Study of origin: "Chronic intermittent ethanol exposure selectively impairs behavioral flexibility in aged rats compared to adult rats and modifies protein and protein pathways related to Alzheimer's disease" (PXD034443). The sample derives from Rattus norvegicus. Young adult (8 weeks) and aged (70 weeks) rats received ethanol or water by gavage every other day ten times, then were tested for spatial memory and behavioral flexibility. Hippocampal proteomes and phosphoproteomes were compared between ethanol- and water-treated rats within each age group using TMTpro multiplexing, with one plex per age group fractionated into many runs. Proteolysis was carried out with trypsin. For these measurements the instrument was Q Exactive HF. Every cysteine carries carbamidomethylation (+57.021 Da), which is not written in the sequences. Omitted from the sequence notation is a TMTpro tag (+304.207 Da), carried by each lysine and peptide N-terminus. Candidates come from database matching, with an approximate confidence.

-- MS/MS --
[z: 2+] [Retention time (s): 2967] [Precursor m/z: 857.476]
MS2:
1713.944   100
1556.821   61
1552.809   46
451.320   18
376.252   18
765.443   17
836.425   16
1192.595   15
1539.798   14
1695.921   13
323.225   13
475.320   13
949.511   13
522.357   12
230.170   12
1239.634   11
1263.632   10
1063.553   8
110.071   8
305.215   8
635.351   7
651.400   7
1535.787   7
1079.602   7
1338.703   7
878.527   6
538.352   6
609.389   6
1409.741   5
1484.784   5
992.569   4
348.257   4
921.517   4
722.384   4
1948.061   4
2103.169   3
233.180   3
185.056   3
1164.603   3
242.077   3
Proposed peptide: AVCSNINEAK - 99%
Modified residues: only the fixed ones; Chemical formula: C60[13C]14H126N16[15N]4O23S; Share of listed intensity explained: 59%; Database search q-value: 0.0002; From protein: Phosphatidylinositol-3,4,5-trisphosphate-dependent Rac exchange factor 2 (Prex2, A0ABK0L6V7); Protein positions: 198-207; Protein's organism: Rattus norvegicus; Precursor neutral mass: 1712.937 Da; Stretches of unproven order: none
Peak annotations: intact tag (305.215) | a1 (348.257) | b1 (376.252) | y1 (451.320) | b2 (475.320) | y2 (522.357) | b3 (635.351) | y3 (651.400) | b4 (722.384) | y4 (765.443) | b5 (836.425) | y5 (878.527) | a6 (921.517) | b6 (949.511) | y6 (992.569) | b7 (1063.553) | y7 (1079.602) | a8 (1164.603) | b8 (1192.595) | y8 (1239.634) | b9 (1263.632) | y9 (1338.703) | p (1713.944)